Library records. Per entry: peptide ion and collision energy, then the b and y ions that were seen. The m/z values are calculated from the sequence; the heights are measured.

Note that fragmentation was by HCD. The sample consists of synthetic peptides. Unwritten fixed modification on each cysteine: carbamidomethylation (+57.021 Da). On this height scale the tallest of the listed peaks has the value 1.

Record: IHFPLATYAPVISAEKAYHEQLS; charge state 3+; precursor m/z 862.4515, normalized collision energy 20
- 1094.568|1.000 (y(20)++)
- 398.219|0.836 (b(3))
- 1168.102|0.627 (y(21)++)
- 251.150|0.599 (b(2))
- 688.346|0.074 (y(12)++)
- 1014.541|0.055 (b(9))
- 1571.806|0.053 (y(14))
- 679.393|0.053 (b(6))
- 1055.560|0.052 (b(19)++)
- 953.981|0.049 (y(17)++)
- 821.925|0.044 (y(15)++)
- 805.932|0.043 (b(15)++)
- 613.294|0.043 (y(5))
- 1120.081|0.040 (b(20)++)
- 1262.601|0.040 (y(11))
- 786.407|0.039 (y(14)++)
- 989.499|0.037 (y(18)++)
- 975.489|0.036 (y(8))
- 903.457|0.036 (y(16)++)
- 1210.662|0.032 (b(11))
- 780.440|0.031 (b(7))
- 847.394|0.031 (y(7))
- 1046.042|0.027 (y(19)++)
- 987.030|0.025 (b(18)++)
- 905.499|0.025 (b(17)++)
- 705.893|0.025 (b(13)++)
- 347.193|0.021 (y(3))
- 608.355|0.021 (b(5))
- 605.835|0.020 (b(11)++)
- 1104.532|0.020 (y(9))
- 588.288|0.019 (y(10)++)
- 219.134|0.018 (y(2))
- 1375.685|0.018 (y(12))
- 476.235|0.017 (y(4))
- 488.248|0.016 (y(8)++)
- 741.411|0.016 (b(14)++)
- 556.300|0.015 (b(10)++)

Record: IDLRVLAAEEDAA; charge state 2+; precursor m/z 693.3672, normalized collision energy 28
- 613.325|1.000 (b(11)++)
- 852.530|0.997 (b(8))
- 781.493|0.932 (b(7))
- 710.456|0.895 (b(6))
- 981.573|0.826 (b(9))
- 1225.642|0.525 (b(11))
- 161.092|0.463 (y(2))
- 1110.615|0.393 (b(10))
- 491.290|0.367 (b(9)++)
- 555.811|0.303 (b(10)++)
- 276.119|0.179 (y(3))
- 597.372|0.176 (b(5))
- 648.843|0.135 (b(12)++)
- 229.118|0.122 (b(2))
- 405.162|0.121 (y(4))
- 498.303|0.099 (b(4))
- 676.278|0.097 (y(7))
- 534.204|0.082 (y(5))
- 605.241|0.078 (y(6))
- 426.769|0.075 (b(8)++)
- 391.250|0.035 (b(7)++)
- 1157.616|0.031 (y(11))
- 1044.532|0.026 (y(10))
- 789.362|0.023 (y(8))
- 355.732|0.021 (b(6)++)

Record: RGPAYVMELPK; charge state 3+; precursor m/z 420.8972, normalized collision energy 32
- 244.166|1.000 (y(2))
- 545.283|0.998 (b(5))
- 382.220|0.855 (b(4))
- 617.333|0.541 (y(5))
- 644.352|0.185 (b(6))
- 147.113|0.179 (y(1))
- 357.250|0.175 (y(3))
- 486.292|0.163 (y(4))
- 716.401|0.143 (y(6))
- 214.130|0.115 (b(2))
- 309.170|0.019 (y(5)++)
- 775.392|0.018 (b(7))
- 904.435|0.018 (b(8))

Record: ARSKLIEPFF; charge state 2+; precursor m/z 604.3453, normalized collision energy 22
- 798.483|1.000 (b(7))
- 521.806|0.915 (b(9)++)
- 410.207|0.763 (y(3))
- 166.086|0.361 (y(1))
- 669.441|0.260 (b(6))
- 448.272|0.156 (b(8)++)
- 539.250|0.086 (y(4))
- 313.155|0.083 (y(2))

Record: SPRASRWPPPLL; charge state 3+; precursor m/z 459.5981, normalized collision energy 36
- 412.230|1.000 (b(4))
- 132.102|0.717 (y(1))
- 566.804|0.505 (b(10)++)
- 469.751|0.403 (b(8)++)
- 421.225|0.343 (b(7)++)
- 518.278|0.211 (b(9)++)
- 328.185|0.206 (b(6)++)
- 623.346|0.188 (b(11)++)

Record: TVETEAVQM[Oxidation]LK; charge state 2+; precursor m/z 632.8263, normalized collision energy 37
- 201.123|1.000 (b(2))
- 407.232|0.370 (y(3))
- 705.396|0.301 (y(6))
- 535.291|0.296 (y(4))
- 634.359|0.266 (y(5))
- 1064.529|0.172 (y(9))
- 147.113|0.159 (y(1))
- 935.487|0.151 (y(8))
- 260.197|0.134 (y(2))
- 330.166|0.130 (b(3))
- 834.439|0.129 (y(7))
- 317.683|0.021 (y(5)++)
- 631.293|0.013 (b(6))

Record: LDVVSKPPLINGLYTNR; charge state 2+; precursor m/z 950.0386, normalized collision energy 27
- 1257.695|1.000 (y(11))
- 328.187|0.231 (b(3))
- 629.351|0.200 (y(11)++)
- 1472.822|0.115 (y(13))
- 427.255|0.096 (b(4))
- 736.915|0.094 (y(13)++)
- 835.983|0.086 (y(15)++)
- 693.399|0.081 (y(12)++)
- 229.118|0.067 (b(2))
- 642.382|0.062 (b(6))
- 1160.642|0.057 (y(10))
- 514.287|0.042 (b(5))

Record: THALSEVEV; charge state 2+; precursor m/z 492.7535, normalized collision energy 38
- 310.151|1.000 (b(3))
- 118.086|0.970 (y(1))
- 239.114|0.828 (b(2))
- 423.235|0.356 (b(4))
- 510.267|0.139 (b(5))
- 738.378|0.136 (b(7))